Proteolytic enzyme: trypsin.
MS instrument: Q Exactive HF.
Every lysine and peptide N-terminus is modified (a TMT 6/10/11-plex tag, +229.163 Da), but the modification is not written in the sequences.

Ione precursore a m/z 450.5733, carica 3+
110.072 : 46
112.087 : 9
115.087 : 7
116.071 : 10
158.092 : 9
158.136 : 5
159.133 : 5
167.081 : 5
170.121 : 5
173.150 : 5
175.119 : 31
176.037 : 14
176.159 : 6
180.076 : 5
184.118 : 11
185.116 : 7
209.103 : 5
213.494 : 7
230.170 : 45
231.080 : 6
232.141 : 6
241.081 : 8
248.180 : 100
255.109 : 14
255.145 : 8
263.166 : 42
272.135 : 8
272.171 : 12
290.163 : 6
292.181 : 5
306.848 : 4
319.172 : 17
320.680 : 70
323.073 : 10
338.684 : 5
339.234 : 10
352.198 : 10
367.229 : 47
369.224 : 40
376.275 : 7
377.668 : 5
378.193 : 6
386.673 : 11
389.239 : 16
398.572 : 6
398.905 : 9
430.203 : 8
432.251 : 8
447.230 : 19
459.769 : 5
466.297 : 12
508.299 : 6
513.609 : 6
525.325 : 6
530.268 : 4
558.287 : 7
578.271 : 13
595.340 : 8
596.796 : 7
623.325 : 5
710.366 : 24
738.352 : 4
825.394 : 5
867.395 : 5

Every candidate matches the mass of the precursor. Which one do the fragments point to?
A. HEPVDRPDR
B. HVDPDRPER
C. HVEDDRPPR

Answer: C
The number of matched b and y ions is 3 for A, 4 for B and 14 for C.

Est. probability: 99%
Assignments: 110.072 Imm-H, 112.087 Imm-R-NH3, 158.092 y1-NH3, 175.119 y1, 184.118 b1^2, 185.116 y3^2, 230.170 tag ion, 255.145 y2-NH3, 263.166 y4^2, 272.135 int. DR, 272.171 y2, 320.680 y5^2, 339.234 a1, 352.198 y3-NH3, 367.229 b1, 369.224 y3, 378.193 y6^2, 466.297 b2, 508.299 y4-NH3, 525.325 y4, 595.340 b3, 623.325 y5-NH3, 710.366 b4, 738.352 y6-NH3, 825.394 b5, 867.395 y7-NH3